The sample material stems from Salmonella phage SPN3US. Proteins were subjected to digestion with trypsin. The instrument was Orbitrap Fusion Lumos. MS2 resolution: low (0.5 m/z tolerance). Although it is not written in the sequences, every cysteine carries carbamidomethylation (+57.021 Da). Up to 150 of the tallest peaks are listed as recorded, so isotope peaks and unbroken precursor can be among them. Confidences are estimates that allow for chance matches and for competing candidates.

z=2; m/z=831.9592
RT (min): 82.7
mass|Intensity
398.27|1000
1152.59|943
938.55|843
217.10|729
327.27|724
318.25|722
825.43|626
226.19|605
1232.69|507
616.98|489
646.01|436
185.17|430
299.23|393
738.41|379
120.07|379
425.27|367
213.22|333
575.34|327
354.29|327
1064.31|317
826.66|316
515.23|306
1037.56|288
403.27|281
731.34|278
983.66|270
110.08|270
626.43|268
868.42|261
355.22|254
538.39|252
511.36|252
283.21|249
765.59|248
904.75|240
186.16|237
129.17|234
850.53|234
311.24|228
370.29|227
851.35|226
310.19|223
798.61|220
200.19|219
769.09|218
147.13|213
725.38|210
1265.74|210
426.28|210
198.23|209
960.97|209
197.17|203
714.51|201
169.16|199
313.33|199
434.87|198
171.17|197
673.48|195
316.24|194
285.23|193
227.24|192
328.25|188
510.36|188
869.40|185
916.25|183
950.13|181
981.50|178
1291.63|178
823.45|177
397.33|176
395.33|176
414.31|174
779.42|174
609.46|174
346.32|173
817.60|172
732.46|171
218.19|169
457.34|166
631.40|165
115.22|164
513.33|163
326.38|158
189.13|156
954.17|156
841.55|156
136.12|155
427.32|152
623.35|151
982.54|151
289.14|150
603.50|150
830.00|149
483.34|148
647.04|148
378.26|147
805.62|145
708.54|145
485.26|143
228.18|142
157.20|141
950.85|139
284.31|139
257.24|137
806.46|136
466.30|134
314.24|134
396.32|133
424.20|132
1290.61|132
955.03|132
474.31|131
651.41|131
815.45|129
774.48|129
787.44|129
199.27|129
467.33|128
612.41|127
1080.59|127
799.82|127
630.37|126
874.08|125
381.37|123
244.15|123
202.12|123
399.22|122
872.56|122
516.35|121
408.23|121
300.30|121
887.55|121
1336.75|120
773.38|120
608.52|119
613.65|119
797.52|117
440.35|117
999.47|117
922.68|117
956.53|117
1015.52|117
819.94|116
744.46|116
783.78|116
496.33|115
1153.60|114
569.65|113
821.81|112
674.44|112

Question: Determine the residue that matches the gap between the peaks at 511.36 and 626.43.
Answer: Subtraction gives 115.07, which matches the residue mass of aspartate (D) (115.03).

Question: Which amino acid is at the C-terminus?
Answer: Lysine (K).

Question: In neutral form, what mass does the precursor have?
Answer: With 1.00728 as the proton mass, (m/z − 1.00728) × 2 = 1661.904 Da.

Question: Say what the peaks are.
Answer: 129.17 -> y1-H2O+, 136.12 -> Y immonium, 147.13 -> y1+, 185.17 -> a2+, 213.22 -> b2+, 299.23 -> a3+, 310.19 -> b3-NH3+, 327.27 -> b3+, 346.32 -> y3+, 370.29 -> a4+, 398.27 -> b4+, 399.22 -> b4+ M+1, 474.31 -> y4+, 483.34 -> a5+, 511.36 -> b5+, 575.34 -> y5+, 626.43 -> b6+, 725.38 -> b7+, 738.41 -> y6+, 825.43 -> y7+, 938.55 -> y8+, 1037.56 -> y9+, 1152.59 -> y10+, 1153.60 -> y10+ M+1, 1265.74 -> y11+, 1336.75 -> y12+

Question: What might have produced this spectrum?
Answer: VLNAIDVLSYTQAQK
Reliability: 95%
Also possible: -

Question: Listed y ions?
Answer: y1, y3, y4, y5, y6, y7, y8, y9, y10, y11 and y12.

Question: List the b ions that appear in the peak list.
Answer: b2, b3, b4, b5, b6 and b7.

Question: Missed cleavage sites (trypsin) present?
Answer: No site was missed.

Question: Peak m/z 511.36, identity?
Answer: The ion b5+ accounts for m/z 511.36: the first 5 residues (VLNAI), charge 1+.